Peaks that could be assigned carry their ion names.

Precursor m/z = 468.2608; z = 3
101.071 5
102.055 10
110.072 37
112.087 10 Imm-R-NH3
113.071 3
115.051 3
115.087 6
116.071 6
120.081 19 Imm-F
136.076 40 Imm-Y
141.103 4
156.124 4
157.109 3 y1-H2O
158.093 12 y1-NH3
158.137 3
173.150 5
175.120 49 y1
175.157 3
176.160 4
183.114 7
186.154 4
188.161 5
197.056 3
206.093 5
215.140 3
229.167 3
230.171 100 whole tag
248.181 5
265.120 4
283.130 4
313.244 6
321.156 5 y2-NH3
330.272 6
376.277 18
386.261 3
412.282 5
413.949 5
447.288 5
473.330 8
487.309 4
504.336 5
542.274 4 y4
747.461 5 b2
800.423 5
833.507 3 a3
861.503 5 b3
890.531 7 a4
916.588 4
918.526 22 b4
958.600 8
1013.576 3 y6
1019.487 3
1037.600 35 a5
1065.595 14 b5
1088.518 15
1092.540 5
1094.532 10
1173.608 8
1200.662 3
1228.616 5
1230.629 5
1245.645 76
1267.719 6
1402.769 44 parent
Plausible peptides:
1. [TMT6plex]-C[Carbamidomethyl]K[TMT6plex]NGFYR: 99%
Modifications: a TMT 6/10/11-plex tag on the N-terminus, carbamidomethylation on C1 and a TMT 6/10/11-plex tag on K2 | Monoisotopic mass: 1401.7593 Da | Explained intensity: 52% | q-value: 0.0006 | Protein match: Laminin subunit gamma-2 (LAMC2, Q13753) | Residues whose order the peaks leave open: none

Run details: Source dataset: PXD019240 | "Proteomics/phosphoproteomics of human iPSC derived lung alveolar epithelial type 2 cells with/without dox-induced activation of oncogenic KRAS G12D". organism=Homo sapiens. Sample conditions: strain: iPSC line with NKX2-1 GFP and SFTPC tdTomato reporters; material: iPSC-derived alveolar epithelial type 2 cells; genotype: doxycycline-inducible KRAS G12D in AAVS1; extract: whole proteome; tmt mix: doxycycline vs vehicle. The proteins underwent trypsin digestion. Measured on Q Exactive HF-X. Peaks come from MaxQuant's processed lists, in which most multiply charged fragments are given as 1+.